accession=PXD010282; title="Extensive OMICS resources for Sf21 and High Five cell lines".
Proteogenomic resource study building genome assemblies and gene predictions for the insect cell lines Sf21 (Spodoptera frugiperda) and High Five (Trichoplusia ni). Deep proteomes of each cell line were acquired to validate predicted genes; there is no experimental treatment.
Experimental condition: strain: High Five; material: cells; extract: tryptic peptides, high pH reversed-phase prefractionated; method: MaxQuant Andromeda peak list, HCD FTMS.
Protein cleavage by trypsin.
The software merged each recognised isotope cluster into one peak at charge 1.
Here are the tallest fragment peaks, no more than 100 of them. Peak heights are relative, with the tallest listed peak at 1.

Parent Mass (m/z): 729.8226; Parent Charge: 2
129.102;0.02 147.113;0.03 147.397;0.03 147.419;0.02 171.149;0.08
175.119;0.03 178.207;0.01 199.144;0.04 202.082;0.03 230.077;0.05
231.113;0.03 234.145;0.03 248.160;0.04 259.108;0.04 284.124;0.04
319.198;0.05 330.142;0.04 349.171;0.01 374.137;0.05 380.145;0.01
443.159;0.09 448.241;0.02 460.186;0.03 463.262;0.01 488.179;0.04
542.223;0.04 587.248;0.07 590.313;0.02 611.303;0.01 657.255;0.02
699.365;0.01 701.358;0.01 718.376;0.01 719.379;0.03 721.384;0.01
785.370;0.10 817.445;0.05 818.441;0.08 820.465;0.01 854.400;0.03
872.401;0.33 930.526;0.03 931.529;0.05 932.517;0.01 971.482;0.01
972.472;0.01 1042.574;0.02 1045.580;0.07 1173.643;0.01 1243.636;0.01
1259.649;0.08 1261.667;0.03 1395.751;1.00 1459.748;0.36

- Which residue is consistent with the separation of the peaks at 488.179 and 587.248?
  Gap 99.069: valine (V), residue mass 99.068.

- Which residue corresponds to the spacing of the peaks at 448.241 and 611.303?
  Measured gap 163.062 versus residue mass 163.063: a match to tyrosine (Y).

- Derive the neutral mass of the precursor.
  1457.631 Da, obtained as 2 × (m/z − 1.00728).

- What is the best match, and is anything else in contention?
  [Gln->pyro-Glu]-QFDNVSSSYEATK (0.99)

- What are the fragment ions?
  {"y(1)": 147.113, "y(2)": 248.160, "y(3)": 319.198, "y(4)": 448.241, "y(5)": 611.303, "y(7)": 785.370, "y(8)": 872.401, "b(2)": 259.108, "b(3)": 374.137, "b(4)": 488.179, "b(5)": 587.248, "y(1)-H2O": 129.102, "b(6)-NH3": 657.255, "a(2)": 231.113, "a(4)": 460.186, "internal SYE": 380.145}

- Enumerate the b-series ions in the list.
  b2, b3, b4 and b5.

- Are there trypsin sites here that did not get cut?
  Missed sites: 0.